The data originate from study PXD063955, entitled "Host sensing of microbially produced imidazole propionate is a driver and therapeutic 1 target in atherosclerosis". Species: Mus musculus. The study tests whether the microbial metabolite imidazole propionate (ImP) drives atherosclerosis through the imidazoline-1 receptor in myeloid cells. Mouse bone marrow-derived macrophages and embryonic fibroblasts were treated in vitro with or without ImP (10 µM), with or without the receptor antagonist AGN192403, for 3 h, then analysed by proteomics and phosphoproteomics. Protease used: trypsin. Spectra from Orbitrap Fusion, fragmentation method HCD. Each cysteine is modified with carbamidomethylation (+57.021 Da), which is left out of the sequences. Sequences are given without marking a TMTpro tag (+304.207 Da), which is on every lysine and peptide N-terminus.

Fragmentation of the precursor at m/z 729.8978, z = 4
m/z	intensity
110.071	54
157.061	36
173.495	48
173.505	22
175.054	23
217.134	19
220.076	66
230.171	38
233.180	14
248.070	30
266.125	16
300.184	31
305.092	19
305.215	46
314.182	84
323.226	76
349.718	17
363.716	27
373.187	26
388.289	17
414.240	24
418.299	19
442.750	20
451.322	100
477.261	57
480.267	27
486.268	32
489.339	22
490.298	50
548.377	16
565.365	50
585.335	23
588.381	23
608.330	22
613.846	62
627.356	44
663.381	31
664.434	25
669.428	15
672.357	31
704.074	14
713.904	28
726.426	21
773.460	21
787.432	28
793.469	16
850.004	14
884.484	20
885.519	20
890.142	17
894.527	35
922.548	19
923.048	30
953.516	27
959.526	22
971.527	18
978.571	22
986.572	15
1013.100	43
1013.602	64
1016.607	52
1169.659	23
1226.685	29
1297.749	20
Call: GQHVTGSPFQFTVGPLGEGGAHK, probability 0.99
Elemental formula: C119[13C]14H204N32[15N]4O37
Monoisotopic mass: 2915.5539 Da
Explained intensity: 50%
Bonds covered: 16 of 22
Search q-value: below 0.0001
Source protein: Filamin-B (Flnb, Q80X90)
Position in protein: 2173-2195
Species: Mus musculus
Precursor neutral mass: 2915.562 Da
Residues the ladder does not order: G1-Q2, P8-F9, P15-L16, G17-E18, G19-A21
Assignments:
110.071	54	Imm-H
157.061	36	?
173.495	48	?
173.505	22	?
175.054	23	?
217.134	19	?
220.076	66	?
230.171	38	?
233.180	14	?
248.070	30	?
266.125	16	int. QH
300.184	31	?
305.092	19	?
305.215	46	tag ion
314.182	84	b3++
323.226	76	?
349.718	17	?
363.716	27	b4++
373.187	26	int. PFQ
388.289	17	?
414.240	24	b5++
418.299	19	?
442.750	20	b6++
451.322	100	y1+
477.261	57	b7-H2O++
480.267	27	y7++
486.268	32	b7++
489.339	22	?
490.298	50	b2+
548.377	16	?
565.365	50	?
585.335	23	y9++
588.381	23	y2+
608.330	22	b9++
613.846	62	y10++
627.356	44	b3+
663.381	31	y11++
664.434	25	?
669.428	15	?
672.357	31	b10++
704.074	14	?
713.904	28	y12++
726.426	21	b4+
773.460	21	y5+
787.432	28	y13++
793.469	16	?
850.004	14	?
884.484	20	?
885.519	20	?
890.142	17	?
894.527	35	?
922.548	19	?
923.048	30	?
953.516	27	b7-H2O+
959.526	22	y7+
971.527	18	b7+
978.571	22	?
986.572	15	?
1013.100	43	?
1013.602	64	?
1016.607	52	?
1169.659	23	y9+
1226.685	29	y10+
1297.749	20	?